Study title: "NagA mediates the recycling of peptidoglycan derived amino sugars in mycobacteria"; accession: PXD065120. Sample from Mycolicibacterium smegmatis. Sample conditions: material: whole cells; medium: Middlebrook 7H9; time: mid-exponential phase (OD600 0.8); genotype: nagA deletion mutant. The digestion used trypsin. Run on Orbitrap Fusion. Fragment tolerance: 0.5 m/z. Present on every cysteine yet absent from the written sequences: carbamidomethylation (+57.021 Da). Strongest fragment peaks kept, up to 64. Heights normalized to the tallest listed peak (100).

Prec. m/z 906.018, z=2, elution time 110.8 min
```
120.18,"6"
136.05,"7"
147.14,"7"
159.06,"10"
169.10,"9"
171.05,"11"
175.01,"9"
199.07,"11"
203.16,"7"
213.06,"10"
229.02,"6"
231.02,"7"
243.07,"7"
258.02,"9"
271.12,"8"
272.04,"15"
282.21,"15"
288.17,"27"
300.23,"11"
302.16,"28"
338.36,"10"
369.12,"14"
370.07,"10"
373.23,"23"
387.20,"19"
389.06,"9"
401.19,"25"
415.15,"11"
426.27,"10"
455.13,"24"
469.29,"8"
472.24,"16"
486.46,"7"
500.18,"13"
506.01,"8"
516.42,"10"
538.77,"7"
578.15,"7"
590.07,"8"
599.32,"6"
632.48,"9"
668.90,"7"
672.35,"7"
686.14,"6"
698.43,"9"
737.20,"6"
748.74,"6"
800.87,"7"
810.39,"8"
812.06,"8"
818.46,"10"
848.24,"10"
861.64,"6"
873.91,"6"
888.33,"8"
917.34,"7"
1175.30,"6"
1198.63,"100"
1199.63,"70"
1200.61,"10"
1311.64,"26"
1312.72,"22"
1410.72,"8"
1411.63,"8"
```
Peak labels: y1 +R 175.01, y6 818.46, y7 +V 917.34, y10 +PAI 1198.63, y11 +L 1311.64, y12 +V 1410.72, b2 +IG 171.05, b3 +M 302.16, b4 +V 401.19, b5 +V 500.18, a4 373.23, a5 472.24, Imm-F 120.18, Imm-Y 136.05, y10 13C 1199.63, y11 13C 1312.72, y12 13C 1411.63
Leading candidate: IGMVVLPAIVYFVAYR, 0.99
Mods: none; Cleavages seen: 8 of 15